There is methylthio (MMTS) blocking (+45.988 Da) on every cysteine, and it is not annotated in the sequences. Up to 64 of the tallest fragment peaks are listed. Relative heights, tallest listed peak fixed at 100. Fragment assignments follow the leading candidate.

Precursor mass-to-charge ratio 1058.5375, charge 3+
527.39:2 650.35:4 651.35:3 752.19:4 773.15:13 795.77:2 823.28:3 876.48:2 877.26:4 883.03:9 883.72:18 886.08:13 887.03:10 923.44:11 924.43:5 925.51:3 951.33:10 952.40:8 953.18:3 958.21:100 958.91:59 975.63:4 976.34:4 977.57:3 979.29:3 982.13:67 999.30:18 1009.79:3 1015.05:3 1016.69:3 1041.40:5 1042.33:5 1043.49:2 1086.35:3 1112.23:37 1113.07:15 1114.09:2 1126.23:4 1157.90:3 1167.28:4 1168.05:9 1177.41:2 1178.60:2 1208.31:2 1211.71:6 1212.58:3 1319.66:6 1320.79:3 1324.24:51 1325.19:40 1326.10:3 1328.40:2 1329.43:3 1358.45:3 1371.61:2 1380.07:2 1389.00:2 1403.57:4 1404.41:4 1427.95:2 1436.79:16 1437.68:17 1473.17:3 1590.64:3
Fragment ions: 923.44: y10, 1319.66: y14, 773.15: y16 2+ +PK, 886.08: y18 2+ +PE, 999.30: y20 2+ +PE, 1112.23: y22 2+ +PE, 1211.71: y24 2+ +AQ, 1324.24: y26 2+ +PQ, 883.03: y26 3+, 1436.79: y28 2+ +PQ, 958.21: y28 3+, 982.13: y29 3+ +A, 527.39: b5, 752.19: b7 +PQ, 823.28: b8 +A, 951.33: b9 +Q, 1177.41: b11 +PE, 1403.57: b13 +PE, 1126.23: b21 2+, 924.43: y10 13C, 1320.79: y14 13C, 1404.41: b13 13C
Proposed peptide: MVAPQPQAQPEPEPEPKPAEVPPAAQPASGK, probability 90%
Mods: none | Elemental formula: C140H221N37O45S | Error: +1.4 ppm | Explained intensity: 58% | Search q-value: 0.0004 | Source protein: Protein CDV3 homolog (BEMITA_LOCUS7751, A0A9P0ACH6) | Location: 135-165 | Precursor neutral mass: 3172.591 Da | Residues the ladder does not order: M1-V2, P4-Q5, P6-Q7, P10-E11, P12-E13, P14-E15, P16-K17, P18-V21, P22-K31

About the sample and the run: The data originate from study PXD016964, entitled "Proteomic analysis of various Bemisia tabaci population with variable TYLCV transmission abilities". Sample source (organism): Bemisia tabaci. Experimental condition: material: whole adult insects; medium: cotton seedlings. The digestion used trypsin. Acquired on LTQ Orbitrap Velos. Expect fragment mass errors of up to 0.5 m/z.